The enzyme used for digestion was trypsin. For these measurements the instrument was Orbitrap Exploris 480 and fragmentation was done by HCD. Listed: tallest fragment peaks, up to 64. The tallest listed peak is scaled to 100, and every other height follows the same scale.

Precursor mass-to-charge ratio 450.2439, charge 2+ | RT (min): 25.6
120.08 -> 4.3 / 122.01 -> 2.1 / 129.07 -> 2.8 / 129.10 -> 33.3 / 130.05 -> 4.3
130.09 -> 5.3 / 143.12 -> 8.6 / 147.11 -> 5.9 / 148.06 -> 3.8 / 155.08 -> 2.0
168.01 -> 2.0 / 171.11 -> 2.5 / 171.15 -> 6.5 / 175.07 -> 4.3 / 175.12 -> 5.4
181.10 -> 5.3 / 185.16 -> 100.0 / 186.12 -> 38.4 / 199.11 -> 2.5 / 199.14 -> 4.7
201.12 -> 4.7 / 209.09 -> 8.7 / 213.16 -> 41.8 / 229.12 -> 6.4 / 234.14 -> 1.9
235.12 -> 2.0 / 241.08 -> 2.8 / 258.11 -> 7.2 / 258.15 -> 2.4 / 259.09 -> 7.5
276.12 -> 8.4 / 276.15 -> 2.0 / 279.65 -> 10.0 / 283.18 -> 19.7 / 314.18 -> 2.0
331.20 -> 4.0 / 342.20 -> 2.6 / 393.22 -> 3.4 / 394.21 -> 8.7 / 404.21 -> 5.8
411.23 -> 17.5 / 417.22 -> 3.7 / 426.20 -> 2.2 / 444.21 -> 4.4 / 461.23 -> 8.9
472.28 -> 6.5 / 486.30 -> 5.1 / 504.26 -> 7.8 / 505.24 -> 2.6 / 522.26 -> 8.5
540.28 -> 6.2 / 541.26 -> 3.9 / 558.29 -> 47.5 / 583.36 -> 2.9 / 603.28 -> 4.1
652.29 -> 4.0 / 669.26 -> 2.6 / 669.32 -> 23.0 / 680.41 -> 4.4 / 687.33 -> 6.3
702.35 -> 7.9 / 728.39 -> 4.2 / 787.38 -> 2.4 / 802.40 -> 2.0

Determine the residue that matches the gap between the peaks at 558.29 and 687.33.
The gap is 129.04, which matches glutamate (E), residue mass 129.04.

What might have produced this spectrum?
LVEPGKQE
Est. probability: 99%
Next best: none found

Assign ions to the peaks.
y1-H2O: 130.05
y1: 148.06
int(PG): 155.08
a2: 185.16
int(GK): 186.12
int(VE-CO): 201.12
b2: 213.16
int(VE): 229.12
y2-H2O: 258.11
y2-NH3: 259.09
y2: 276.12
y5^2+: 279.65
int(PGK): 283.18
int(GKQ): 314.18
b3: 342.20
y3: 404.21
int(PGKQ): 411.23
y4-NH3: 444.21
y4: 461.23
y5-H2O: 540.28
y5-NH3: 541.26
y5: 558.29
y6-H2O: 669.32
y6: 687.33

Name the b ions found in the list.
b2 and b3.

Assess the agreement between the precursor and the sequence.
Theoretical m/z 450.2453; mass error -3.1 ppm.